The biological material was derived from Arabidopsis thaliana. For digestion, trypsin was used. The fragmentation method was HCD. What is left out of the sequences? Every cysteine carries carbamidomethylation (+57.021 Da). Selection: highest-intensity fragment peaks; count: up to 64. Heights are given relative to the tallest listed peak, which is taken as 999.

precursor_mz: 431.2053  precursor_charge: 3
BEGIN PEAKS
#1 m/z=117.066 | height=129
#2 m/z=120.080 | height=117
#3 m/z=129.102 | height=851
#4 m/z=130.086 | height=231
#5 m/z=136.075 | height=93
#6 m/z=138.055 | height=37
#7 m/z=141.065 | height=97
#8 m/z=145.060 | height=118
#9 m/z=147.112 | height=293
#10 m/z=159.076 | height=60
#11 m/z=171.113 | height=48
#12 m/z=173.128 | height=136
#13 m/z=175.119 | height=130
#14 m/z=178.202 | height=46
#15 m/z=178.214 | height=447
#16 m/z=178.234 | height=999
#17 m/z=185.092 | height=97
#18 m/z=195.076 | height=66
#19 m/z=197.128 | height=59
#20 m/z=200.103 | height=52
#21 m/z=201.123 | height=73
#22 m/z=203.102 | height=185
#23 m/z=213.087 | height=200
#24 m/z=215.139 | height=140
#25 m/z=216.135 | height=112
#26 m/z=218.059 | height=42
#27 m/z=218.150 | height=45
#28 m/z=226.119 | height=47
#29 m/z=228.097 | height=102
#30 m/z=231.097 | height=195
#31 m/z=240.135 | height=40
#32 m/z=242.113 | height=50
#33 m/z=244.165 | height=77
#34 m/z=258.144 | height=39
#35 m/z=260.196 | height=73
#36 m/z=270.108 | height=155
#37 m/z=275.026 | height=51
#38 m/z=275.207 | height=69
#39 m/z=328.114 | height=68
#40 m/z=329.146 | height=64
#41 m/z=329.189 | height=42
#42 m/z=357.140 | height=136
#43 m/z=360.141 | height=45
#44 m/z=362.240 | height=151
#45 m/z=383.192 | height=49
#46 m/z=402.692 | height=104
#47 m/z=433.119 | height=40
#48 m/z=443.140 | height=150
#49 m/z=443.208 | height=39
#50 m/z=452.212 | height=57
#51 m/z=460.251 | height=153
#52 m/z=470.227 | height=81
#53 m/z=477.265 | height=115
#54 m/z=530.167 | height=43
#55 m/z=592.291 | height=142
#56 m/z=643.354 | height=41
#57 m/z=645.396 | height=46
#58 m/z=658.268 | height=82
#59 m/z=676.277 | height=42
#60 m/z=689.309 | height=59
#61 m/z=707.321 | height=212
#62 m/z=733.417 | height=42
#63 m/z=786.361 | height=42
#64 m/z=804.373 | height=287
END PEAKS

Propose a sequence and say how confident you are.
SGTELPDDDSKK
Conf.: near certain

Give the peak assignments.
117.066 a2, 129.102 y1-H2O, 130.086 y1-NH3, 145.060 b2, 147.112 y1, 228.097 b3-H2O, 275.207 y2, 328.114 int PDD, 357.140 b4-H2O, 362.240 y3, 402.692 y7²⁺, 433.119 int DDDS, 443.140 int PDDD, 470.227 b5-H2O, 477.265 y4, 592.291 y5, 658.268 int PDDDSK, 689.309 y6-H2O, 707.321 y6, 786.361 y7-H2O, 804.373 y7

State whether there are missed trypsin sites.
The missed-cleavage count is 1, with no cut after K11.

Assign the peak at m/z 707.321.
Assignment for m/z 707.321: y6, i.e. the last 6 residues (DDDSKK), charge 1+.

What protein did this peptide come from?
Surfeit locus protein 6 (AN1_LOCUS21330, A0A654FYJ4), residues 126 to 137 (shared; other genes: 3).